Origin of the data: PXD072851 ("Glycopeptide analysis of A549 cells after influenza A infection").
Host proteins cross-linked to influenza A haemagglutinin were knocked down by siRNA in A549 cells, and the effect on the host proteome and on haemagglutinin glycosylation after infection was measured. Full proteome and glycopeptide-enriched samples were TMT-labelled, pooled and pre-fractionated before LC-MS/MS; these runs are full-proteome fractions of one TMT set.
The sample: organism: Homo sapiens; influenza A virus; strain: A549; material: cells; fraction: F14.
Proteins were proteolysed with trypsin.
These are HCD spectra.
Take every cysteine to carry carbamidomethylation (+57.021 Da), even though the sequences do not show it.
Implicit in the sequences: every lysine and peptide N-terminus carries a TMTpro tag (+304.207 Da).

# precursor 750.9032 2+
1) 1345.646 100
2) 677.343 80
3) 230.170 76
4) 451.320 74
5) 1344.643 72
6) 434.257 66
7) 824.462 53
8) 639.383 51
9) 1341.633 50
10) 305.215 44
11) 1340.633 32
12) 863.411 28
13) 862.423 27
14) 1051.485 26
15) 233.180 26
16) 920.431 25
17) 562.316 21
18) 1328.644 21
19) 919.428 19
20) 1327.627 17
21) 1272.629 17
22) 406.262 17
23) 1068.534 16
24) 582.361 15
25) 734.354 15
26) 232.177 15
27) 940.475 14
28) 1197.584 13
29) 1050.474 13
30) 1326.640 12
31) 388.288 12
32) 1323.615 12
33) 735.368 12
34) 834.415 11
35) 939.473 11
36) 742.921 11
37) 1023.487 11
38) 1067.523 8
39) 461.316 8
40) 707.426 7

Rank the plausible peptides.
  EQDGQGMK - confident, 99%

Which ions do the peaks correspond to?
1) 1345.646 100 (n/a)
2) 677.343 80 (b3+)
3) 230.170 76 (n/a)
4) 451.320 74 (y1+)
5) 1344.643 72 (n/a)
6) 434.257 66 (b1+)
7) 824.462 53 (y5+)
8) 639.383 51 (y3+)
9) 1341.633 50 (n/a)
10) 305.215 44 (tag ion)
11) 1340.633 32 (n/a)
12) 863.411 28 (n/a)
13) 862.423 27 (b5+)
14) 1051.485 26 (n/a)
15) 233.180 26 (n/a)
16) 920.431 25 (n/a)
17) 562.316 21 (b2+)
18) 1328.644 21 (n/a)
19) 919.428 19 (n/a)
20) 1327.627 17 (n/a)
21) 1272.629 17 (n/a)
22) 406.262 17 (a1+)
23) 1068.534 16 (n/a)
24) 582.361 15 (y2+)
25) 734.354 15 (n/a)
26) 232.177 15 (n/a)
27) 940.475 14 (n/a)
28) 1197.584 13 (n/a)
29) 1050.474 13 (n/a)
30) 1326.640 12 (n/a)
31) 388.288 12 (n/a)
32) 1323.615 12 (n/a)
33) 735.368 12 (n/a)
34) 834.415 11 (n/a)
35) 939.473 11 (n/a)
36) 742.921 11 (n/a)
37) 1023.487 11 (n/a)
38) 1067.523 8 (n/a)
39) 461.316 8 (n/a)
40) 707.426 7 (n/a)

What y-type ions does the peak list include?
y1, y2, y3 and y5.